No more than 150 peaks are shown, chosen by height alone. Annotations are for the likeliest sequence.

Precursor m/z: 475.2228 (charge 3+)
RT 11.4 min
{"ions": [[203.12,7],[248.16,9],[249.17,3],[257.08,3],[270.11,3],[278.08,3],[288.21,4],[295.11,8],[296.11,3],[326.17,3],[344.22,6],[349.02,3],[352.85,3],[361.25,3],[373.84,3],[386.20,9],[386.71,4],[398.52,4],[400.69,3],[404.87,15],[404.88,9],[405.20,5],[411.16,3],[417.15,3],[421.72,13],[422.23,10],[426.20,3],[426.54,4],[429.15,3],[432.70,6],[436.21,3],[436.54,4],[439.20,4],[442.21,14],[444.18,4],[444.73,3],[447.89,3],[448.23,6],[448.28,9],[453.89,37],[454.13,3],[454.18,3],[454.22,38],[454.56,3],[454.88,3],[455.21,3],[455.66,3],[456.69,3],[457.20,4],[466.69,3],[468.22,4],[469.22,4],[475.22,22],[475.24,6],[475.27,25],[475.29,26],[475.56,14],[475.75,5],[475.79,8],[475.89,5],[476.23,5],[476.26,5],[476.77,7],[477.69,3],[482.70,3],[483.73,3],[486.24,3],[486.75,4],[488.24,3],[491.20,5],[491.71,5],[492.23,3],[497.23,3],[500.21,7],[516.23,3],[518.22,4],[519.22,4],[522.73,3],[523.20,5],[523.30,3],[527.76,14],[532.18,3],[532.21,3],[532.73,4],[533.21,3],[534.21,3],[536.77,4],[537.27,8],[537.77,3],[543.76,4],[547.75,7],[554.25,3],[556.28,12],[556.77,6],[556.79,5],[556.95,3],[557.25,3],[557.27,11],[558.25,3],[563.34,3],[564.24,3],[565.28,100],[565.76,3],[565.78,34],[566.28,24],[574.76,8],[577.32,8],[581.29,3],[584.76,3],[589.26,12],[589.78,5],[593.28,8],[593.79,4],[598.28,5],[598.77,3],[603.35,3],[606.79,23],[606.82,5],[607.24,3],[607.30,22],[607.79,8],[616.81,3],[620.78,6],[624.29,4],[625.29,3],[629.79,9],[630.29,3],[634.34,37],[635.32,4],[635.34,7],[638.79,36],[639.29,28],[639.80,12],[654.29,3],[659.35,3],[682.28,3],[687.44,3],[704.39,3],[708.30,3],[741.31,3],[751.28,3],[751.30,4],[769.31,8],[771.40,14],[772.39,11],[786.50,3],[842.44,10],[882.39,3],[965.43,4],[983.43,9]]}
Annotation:
248.16 → y_2 +TK
361.25 → y_3 +I
448.28 → y_4 +S
577.32 → y_5 +E
634.34 → y_6 +G
771.40 → y_7 +H
386.20 → y_7^2+
842.44 → y_8 +A
421.72 → y_8^2+
486.24 → y_9^2+ +E
536.77 → y_10^2+ +T
565.28 → y_11^2+ +G
638.79 → y_12^2+ +M(+15.99)
295.11 → b_2 +FM(+15.99)
532.21 → b_10^2+
344.22 → y_3-17
527.76 → y_10-18^2+
556.28 → y_11-18^2+
556.77 → y_11-17^2+
606.79 → y_12-64^2+
629.79 → y_12-18^2+
518.22 → b_5-64
589.26 → b_6-64
523.20 → b_10-18^2+
453.89 → prec-64^3+
469.22 → prec-18^3+
475.22 → prec^3+
411.16 → internal-HGES
296.11 → b_2 isotope
386.71 → y_7^2+ isotope
422.23 → y_8^2+ isotope
454.22 → prec-64^3+ isotope
565.78 → y_11^2+ isotope
566.28 → y_11^2+ 2nd isotope
607.30 → y_12-64^2+ isotope
635.34 → y_6 isotope
639.29 → y_12^2+ isotope
639.80 → y_12^2+ 2nd isotope
772.39 → y_7 isotope
Suggested sequence: FM(+15.99)GTEAHGESITK [99%]
Theoretical neutral mass: 1422.6449 Da; Share of listed intensity explained: 54%; Bonds covered: 11 of 12; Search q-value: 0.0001; Measured neutral mass: 1422.647 Da

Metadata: Source organism: Bos taurus. Experimental condition: material: feces; setting: rewilded free-ranging herd, forest and coastal foraging; extract: microbial cell protein, in-gel tryptic digest. The protein sample was treated with trypsin for digestion. Analysis was carried out on timsTOF Pro.